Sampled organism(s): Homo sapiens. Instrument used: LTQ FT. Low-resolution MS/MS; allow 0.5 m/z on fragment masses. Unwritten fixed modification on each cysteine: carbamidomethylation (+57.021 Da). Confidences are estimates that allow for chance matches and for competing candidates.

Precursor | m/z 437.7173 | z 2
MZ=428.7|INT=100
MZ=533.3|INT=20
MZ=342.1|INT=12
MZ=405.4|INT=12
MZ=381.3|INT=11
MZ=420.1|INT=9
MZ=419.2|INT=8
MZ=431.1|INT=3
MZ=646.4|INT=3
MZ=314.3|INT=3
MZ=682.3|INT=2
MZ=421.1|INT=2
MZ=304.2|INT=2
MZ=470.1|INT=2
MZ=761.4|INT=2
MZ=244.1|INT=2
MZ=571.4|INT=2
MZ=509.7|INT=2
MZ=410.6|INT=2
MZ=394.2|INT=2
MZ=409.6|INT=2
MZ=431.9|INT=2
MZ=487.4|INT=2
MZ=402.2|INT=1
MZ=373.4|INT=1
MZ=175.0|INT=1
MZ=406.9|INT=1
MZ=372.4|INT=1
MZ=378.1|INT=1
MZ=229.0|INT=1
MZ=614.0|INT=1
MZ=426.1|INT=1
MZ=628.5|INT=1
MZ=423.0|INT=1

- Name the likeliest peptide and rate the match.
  {"IDP[Oxidation]TSGP[Oxidation]R": "98%"}

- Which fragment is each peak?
  314.3 is a3, 342.1 is b3, 381.3 is y7(2+), 428.7 is p-H2O(2+), 533.3 is y5, 646.4 is y6, 682.3 is b7-H2O

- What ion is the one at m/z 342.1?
  The ion b3 gives the peak at m/z 342.1; it corresponds to the first 3 residues (IDP), charge 1+.

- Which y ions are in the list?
  y5, y6 and y7.